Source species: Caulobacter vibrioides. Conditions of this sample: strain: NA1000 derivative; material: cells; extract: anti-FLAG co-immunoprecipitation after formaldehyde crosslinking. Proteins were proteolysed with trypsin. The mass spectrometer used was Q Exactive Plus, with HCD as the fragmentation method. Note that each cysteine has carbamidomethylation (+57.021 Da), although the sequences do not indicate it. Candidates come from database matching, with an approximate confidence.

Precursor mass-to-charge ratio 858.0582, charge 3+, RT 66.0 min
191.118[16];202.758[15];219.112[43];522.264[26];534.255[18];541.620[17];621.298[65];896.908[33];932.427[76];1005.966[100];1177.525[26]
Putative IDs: {"FADDLFATTSFDLGRYDDEFAR": "90%"}
Formula: C116H162N28O39 | Precursor error: -1.0 ppm | Bonds covered: 6 of 21 | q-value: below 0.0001 | Protein: Serine--tRNA ligase (serS, B8GX53) | Residues: 219-240 | Precursor neutral mass: 2571.153 Da
Explained peaks: 522.264 = y4, 621.298 = y10^2, 896.908 = y15^2, 932.427 = y16^2 +A, 1005.966 = y17^2 +F, 1177.525 = y20^2 +DDL, 219.112 = b2 +FA, 191.118 = a2